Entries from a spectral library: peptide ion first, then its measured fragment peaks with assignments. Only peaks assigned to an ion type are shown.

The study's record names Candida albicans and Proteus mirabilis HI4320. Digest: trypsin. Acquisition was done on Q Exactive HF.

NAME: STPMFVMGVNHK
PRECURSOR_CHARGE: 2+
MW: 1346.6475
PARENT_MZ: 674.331
# ProductMz;abundance;label
120.081;100;imm F
129.103;63;y1-H2O
130.087;35;y1-NH3
147.113;44;y1
161.092;26;a2
189.088;26;b2
266.161;23;y2-H2O
284.171;30;y2
376.170;45;int PMF
378.183;18;int MFV
398.214;25;y3
475.239;17;int PMFV
554.303;44;y5
685.341;56;y6
767.380;22;y7-NH3
784.409;41;y7
931.481;63;y8
END
Confidence: 99%